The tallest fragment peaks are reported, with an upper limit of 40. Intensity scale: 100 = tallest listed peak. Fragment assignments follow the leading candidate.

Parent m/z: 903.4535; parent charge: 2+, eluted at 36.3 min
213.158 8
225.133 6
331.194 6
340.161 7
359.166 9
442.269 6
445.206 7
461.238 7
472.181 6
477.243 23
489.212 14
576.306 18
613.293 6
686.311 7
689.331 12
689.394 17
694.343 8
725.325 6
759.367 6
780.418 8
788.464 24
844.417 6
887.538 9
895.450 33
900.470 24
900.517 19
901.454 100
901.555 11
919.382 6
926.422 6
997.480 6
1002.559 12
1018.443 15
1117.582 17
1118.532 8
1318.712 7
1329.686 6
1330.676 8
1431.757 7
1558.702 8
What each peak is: y5 477.243; y6 576.306; y7 689.394; y8 788.464; y9 887.538; y10 1002.559; y11 1117.582; y14 1431.757; y15 2+ 780.418; b4 489.212; b6 689.331; b8 919.382; b9 1018.443; b12 1329.686; b4-NH3 472.181; int(DKNS) 445.206
What it could be:
1) MDKNSIDDVVLVGGSTR (99%)
Chemical formula: C74H128N22O28S
Monoisotopic mass: 1804.8989 Da
Precursor mass error: -3.6 ppm
Intensity explained: 39%
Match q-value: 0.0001
Measured neutral mass: 1804.892 Da

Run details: Sample from Arabidopsis thaliana. The sample: extract: IgG bead affinity purification, in-gel tryptic digest. The digest was prepared with trypsin. Run on maXis.